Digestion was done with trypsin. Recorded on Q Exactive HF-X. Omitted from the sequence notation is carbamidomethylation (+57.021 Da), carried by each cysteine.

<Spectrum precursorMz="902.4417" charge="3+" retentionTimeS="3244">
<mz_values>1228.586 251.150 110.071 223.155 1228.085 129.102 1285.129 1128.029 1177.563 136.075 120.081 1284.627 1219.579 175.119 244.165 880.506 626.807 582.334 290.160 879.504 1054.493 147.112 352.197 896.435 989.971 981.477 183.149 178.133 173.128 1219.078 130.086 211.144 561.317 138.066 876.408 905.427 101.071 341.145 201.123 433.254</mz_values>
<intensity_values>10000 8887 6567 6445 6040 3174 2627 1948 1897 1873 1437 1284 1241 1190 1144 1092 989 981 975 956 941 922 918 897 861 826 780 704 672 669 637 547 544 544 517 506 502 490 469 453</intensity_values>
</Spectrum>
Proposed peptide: HLTVFENLANQADRDQYELLCR (prob. 99%)
Modifications: only the fixed ones
Calculated monoisotopic mass: 2704.3027 Da
Residues whose order the peaks leave open: N7-L8, A9-D13, R14-D15, Q16-E18, L19-C21
Peaks accounted for: y1 at 175.12, y4 at 561.32, y7 at 981.48, y9++ at 626.81, y14++ at 876.41, y16++ at 989.97, y17++ at 1054.49, y18++ at 1128.03, y19++ at 1177.56, y20++ at 1228.09, y21++ at 1284.63, b2 at 251.15, b3 at 352.20, y20-H2O++ at 1219.08, y20-NH3++ at 1219.58, b4-H2O at 433.25, a2 at 223.16, precursor-H2O+++ at 896.44, int TV-CO at 173.13, int TV at 201.12, Imm-Q at 101.07, Imm-H at 110.07, Imm-F at 120.08, Imm-Y at 136.08, y20++ isotope at 1228.59, y21++ isotope at 1285.13